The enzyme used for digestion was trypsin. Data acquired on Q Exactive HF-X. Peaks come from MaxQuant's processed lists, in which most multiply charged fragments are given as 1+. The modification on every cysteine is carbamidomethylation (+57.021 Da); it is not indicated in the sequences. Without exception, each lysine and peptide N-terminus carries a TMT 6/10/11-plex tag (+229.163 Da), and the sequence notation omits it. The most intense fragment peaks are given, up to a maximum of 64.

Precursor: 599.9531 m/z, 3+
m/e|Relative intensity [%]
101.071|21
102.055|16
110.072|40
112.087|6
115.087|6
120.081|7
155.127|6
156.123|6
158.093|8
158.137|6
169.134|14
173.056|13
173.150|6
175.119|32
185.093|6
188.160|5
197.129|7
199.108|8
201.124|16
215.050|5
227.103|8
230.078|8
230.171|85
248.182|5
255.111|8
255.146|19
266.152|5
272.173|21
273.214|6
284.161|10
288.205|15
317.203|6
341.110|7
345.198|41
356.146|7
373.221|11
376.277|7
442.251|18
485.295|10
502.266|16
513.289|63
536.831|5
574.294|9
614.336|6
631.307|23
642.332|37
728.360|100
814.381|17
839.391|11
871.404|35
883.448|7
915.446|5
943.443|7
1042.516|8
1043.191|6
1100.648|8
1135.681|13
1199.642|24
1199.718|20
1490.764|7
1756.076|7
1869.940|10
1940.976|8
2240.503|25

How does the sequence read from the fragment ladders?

The neutral mass of the precursor (m/z 599.9531, 3+) is 1796.837 Da.

The y series goes from the C-terminus, and its starting value is water plus a proton (19.018):
y1 175.119: +156.101 = R
y2 272.173: +97.054 = P
y3 373.221: +101.048 = T
y4 502.266: +129.045 = E
y5 631.307: +129.041 = E
y6 728.360: +97.053 = P
From the last y ion up to MH+: 1069.48 = a gap (residues unknown)

With a proton (1.007) as the starting point, the b ladder from the N-terminus reads:
b1 345.198: +344.191 = D with the terminal +229.16
b2 442.251: +97.053 = P
b3 513.289: +71.038 = A
b4 642.332: +129.043 = E
b6 814.381: +172.049 = possibly D + G
b7 871.404: +57.023 = G

From b 871.404, y 728.360 and the neutral mass: 199.09 = possibly A + Q

Sequence with mass gaps: DPAE{172.049}G{199.09}PEETPR.

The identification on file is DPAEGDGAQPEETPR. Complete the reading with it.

GD accounts for the 172.049 gap (calc. 172.048).
AQ accounts for the 199.09 gap (calc. 199.096).
The whole peptide comes to 1796.838 Da, against 1796.837 measured.

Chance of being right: 99%
Peaks accounted for: 101.071 [Q immonium]; 102.055 [E immonium]; 112.087 [R-17 immonium]; 158.093 [y1-17]; 173.056 [GD internal]; 175.119 [y1]; 199.108 [TP internal]; 227.103 [PE internal]; 230.078 [GDG internal]; 230.171 [cleaved tag]; 255.146 [y2-17]; 272.173 [y2]; 317.203 [a1]; 345.198 [b1]; 356.146 [PEE internal]; 373.221 [y3]; 442.251 [b2]; 485.295 [a3]; 502.266 [y4]; 513.289 [b3]; 614.336 [a4]; 631.307 [y5]; 642.332 [b4]; 728.360 [y6]; 814.381 [b6]; 839.391 [y7-17]; 871.404 [b7]